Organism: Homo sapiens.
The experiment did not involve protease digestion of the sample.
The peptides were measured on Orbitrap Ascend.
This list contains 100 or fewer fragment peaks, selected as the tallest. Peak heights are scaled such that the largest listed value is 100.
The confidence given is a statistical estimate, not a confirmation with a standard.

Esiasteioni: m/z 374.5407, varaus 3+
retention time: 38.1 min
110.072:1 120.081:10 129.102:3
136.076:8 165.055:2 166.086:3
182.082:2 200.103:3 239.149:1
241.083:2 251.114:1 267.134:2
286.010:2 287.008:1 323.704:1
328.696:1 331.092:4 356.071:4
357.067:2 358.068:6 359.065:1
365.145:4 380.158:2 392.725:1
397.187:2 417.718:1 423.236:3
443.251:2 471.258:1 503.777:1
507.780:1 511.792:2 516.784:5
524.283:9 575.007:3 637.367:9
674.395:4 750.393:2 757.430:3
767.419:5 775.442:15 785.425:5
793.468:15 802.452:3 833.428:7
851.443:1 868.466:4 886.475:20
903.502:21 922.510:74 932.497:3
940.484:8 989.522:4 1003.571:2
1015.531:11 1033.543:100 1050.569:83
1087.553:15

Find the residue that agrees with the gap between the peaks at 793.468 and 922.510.
Spacing 129.042 -> glutamate (E), residue mass 129.043.

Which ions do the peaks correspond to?
imm F (120.081), y1 (166.086), b2 (200.103), y2 (267.134), y3 (423.236), y8-18^2 (516.784), y4 (524.283), y5 (637.367), y6 (793.468), y7 (922.510), y8-17 (1033.543), y8 (1050.569)

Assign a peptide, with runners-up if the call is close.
{"AQERLTRTF": "very strong, 99%"}